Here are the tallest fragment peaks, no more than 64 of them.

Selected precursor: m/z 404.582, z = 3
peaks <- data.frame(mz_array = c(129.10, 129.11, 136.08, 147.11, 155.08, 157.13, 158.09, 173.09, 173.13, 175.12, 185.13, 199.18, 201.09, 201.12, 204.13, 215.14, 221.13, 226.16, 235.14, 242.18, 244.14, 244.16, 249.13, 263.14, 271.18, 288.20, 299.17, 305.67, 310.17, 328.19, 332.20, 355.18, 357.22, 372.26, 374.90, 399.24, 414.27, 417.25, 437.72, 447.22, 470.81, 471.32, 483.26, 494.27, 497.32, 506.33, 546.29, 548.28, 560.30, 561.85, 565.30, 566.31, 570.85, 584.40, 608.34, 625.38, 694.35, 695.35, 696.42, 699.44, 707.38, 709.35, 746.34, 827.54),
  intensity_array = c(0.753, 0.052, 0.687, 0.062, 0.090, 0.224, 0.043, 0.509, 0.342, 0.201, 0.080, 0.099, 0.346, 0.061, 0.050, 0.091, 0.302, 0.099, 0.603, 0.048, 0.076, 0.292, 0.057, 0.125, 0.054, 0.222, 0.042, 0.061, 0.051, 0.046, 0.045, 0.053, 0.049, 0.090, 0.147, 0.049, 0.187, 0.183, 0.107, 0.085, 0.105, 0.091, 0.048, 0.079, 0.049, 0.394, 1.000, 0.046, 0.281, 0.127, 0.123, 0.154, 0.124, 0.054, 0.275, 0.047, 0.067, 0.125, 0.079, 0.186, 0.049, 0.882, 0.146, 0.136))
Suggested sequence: AEAIKDLVKPK
Posterior probability: 99%
Next best: n/a
Modifications: none | Chemical formula: C55H98N14O16 | Calculated monoisotopic mass: 1210.7285 Da | Order not fixed by the main ion series: D6-L7
Peak assignments: y1-H2O = 129.10 | y1 = 147.11 | a2 = 173.09 | b2 = 201.09 | y2-H2O = 226.16 | y2 = 244.16 | internal DLV = 328.19 | y3 = 372.26 | y7^2 = 414.27 | y8^2 = 470.81 | y4 = 471.32 | y9-H2O^2 = 497.32 | y9^2 = 506.33 | y10-H2O^2 = 561.85 | y10^2 = 570.85 | y6 = 699.44 | y7 = 827.54

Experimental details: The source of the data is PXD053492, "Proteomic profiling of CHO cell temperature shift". The sample material stems from Cricetulus griseus. Experimental condition: strain: CHO-K1 (monoclonal antibody producing); material: cells; medium: SFM-II; treatment: 37 °C (no shift). Proteolysis: trypsin. Acquisition details: instrument Orbitrap Eclipse, fragmentation HCD.